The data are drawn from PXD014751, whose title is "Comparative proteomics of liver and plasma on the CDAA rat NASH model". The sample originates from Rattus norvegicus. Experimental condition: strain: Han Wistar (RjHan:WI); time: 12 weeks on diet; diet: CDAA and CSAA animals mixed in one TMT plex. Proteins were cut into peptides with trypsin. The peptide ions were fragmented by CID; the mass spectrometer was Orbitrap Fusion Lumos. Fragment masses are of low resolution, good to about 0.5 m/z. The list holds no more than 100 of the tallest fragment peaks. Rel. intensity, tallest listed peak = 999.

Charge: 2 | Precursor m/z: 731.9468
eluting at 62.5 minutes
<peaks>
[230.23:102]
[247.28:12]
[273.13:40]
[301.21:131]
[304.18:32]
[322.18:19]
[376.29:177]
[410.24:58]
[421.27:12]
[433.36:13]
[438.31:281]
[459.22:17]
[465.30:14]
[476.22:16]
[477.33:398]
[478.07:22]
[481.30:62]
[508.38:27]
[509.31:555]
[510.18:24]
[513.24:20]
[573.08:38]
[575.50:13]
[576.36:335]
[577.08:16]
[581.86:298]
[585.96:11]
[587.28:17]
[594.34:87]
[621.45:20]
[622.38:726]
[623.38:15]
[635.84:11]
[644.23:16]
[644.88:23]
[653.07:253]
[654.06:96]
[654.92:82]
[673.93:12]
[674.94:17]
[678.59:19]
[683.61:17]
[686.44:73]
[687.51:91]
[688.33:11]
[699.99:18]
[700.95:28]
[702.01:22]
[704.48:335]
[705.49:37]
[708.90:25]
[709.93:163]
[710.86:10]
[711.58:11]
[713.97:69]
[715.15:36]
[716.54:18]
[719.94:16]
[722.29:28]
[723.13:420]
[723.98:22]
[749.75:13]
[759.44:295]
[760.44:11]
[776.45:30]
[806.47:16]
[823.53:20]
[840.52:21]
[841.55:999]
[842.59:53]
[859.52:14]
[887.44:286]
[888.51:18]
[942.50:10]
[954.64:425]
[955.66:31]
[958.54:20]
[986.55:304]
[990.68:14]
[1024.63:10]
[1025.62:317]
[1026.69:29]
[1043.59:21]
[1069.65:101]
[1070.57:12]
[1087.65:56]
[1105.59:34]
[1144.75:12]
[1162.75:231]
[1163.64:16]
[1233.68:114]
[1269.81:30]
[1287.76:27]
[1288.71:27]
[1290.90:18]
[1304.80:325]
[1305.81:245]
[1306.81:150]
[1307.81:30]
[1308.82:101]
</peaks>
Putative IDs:
#1 (tmt)-AHAIHQVTK(tmt) [99%]
Modified residues: a TMT 6/10/11-plex tag on the N-terminus and a TMT 6/10/11-plex tag on K9
Formula: C60[13C]8H113N17[15N]2O16
Calculated monoisotopic mass: 1461.8822 Da
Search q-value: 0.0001
Measured neutral mass: 1461.879 Da
Residues whose order the peaks leave open: none
Matched peaks:
* 841.55 = y5
* 622.38 = b4
* 509.31 = b3
* 954.64 = y6
* 723.13 = precursor-H2O++
* 477.33 = y2
* 576.36 = y3
* 704.48 = y4
* 1025.62 = y7
* 986.55 = b7
* 581.86 = y8++
* 759.44 = b5
* 887.44 = b6
* 438.31 = b2
* 1162.75 = y8
* 376.29 = y1
* 301.21 = b1
* 1069.65 = b8-H2O
* 687.51 = y4-NH3
* 686.44 = y4-H2O
* 481.30 = a3
* 410.24 = a2
* 1087.65 = b8
* 842.59 = y5 isotope
* 273.13 = a1
* 705.49 = y4 isotope
* 955.66 = y6 isotope
* 1026.69 = y7 isotope
* 510.18 = b3 isotope
* 513.24 = y7++
* 823.53 = y5-H2O
* 888.51 = b6 isotope
* 1163.64 = y8 isotope
* 623.38 = b4 isotope
* 688.33 = y4-NH3 isotope
* 760.44 = b5 isotope